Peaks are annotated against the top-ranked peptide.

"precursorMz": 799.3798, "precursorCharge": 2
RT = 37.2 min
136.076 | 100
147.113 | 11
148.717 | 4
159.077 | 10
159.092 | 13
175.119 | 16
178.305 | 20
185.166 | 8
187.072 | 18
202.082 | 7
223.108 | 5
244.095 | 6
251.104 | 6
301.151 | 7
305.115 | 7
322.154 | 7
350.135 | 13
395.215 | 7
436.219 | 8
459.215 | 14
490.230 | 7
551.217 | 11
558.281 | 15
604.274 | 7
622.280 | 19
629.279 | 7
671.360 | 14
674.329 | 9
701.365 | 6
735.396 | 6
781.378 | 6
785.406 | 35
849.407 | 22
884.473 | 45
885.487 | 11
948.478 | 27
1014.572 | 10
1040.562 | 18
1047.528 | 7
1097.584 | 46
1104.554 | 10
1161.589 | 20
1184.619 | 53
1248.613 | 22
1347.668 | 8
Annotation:
Y immonium 136.076
a2 159.077
y1 175.119
b2 187.072
int(SGG) 202.082
int(YS-CO) 223.108
int(YS) 251.104
int(SGGV) 301.151
y2 322.154
b3 350.135
y3-CH4SO 395.215
y3 459.215
b6 551.217
y4-CH4SO 558.281
y4 622.280
y5-CH4SO 671.360
y6-CH4SO 785.406
y6 849.407
y7-CH4SO 884.473
y7 948.478
y9-CH4SO 1040.562
y8 1047.528
y10-CH4SO 1097.584
y9 1104.554
y10 1161.589
y11-CH4SO 1184.619
y11 1248.613
Likeliest peptide: DAYSGGVVNLYHM(ox)R - very high, 99%
Modified residues: oxidation on M13
Intensity explained: 79%
Neutral mass: 1596.745 Da
Residues the ladder does not order: D1-A2, N9-L10

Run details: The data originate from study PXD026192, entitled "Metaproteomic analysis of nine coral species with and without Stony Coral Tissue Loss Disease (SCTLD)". The sample: organism: Pseudodiploria strigosa; material: coral nubbin (tissue with skeleton). Protease used: trypsin. Data were collected on Orbitrap Fusion Lumos.